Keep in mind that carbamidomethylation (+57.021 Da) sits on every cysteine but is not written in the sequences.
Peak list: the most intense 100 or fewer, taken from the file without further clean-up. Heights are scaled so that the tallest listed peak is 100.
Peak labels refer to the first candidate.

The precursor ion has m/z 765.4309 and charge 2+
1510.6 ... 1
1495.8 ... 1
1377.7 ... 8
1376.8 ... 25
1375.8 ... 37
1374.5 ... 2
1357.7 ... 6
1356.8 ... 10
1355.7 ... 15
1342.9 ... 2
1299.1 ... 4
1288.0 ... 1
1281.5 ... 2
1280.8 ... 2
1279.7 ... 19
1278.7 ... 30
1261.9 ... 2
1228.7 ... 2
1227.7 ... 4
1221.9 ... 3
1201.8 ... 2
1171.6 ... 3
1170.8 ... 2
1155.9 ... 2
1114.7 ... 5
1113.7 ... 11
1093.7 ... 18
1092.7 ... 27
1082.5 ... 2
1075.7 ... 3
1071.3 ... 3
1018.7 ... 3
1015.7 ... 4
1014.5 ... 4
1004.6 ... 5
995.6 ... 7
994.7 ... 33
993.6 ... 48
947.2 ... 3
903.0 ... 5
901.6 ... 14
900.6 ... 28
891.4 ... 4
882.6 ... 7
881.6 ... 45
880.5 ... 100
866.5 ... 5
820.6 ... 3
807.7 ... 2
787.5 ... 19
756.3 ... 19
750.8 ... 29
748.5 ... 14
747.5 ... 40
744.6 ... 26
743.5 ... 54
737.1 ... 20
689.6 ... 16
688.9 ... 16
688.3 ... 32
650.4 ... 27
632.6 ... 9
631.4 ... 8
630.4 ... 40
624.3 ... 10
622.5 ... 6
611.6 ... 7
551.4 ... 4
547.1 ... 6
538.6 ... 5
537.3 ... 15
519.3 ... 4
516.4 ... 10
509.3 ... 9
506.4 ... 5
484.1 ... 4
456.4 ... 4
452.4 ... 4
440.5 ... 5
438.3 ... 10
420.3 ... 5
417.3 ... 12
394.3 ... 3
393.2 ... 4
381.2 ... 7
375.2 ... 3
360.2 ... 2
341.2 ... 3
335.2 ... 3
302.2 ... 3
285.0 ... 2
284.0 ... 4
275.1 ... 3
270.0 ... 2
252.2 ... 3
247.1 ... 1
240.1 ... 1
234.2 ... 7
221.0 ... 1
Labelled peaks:
360.2	y3+
417.3	y4+
516.4	y5+
630.4	y6+
743.5	y7+
880.5	y8+
993.6	y9+
1092.7	y10+
1221.9	y11+
611.6	y11++
1278.7	y12+
1375.8	y13+
688.3	y13++
737.1	y14++
252.2	b3+
438.3	b5+
537.3	b6+
650.4	b7+
787.5	b8+
900.6	b9+
1014.5	b10+
1113.7	b11+
1227.7	b13+
1355.7	b14+
1075.7	y10-NH3+
234.2	b3-H2O+
420.3	b5-H2O+
519.3	b6-H2O+
509.3	a6+
622.5	a7+
756.3	parent-H2O++
631.4	y6+ isotope
744.6	y7+ isotope
881.6	y8+ isotope
901.6	b9+ isotope
994.7	y9+ isotope
1093.7	y10+ isotope
1114.7	b11+ isotope
1228.7	b13+ isotope
1279.7	y12+ isotope
1356.8	b14+ isotope
1376.8	y13+ isotope
Potential peptides:
1. GPPGEVIHLNVGGKR | near certain, 99%
Chemical formula: C67H112N22O19 | Theoretical neutral mass: 1528.8474 Da | Bonds covered: 14 of 14 | Protein's organism: Homo sapiens

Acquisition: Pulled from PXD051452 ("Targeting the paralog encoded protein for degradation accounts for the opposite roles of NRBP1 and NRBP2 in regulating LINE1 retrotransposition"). The sample under study is from Homo sapiens. The sample: strain: MCF-7; material: cells; extract: immunoprecipitate, in-gel trypsin digest. Proteins were digested with trypsin. Fragments were measured at unit resolution, so match them within 0.5 m/z.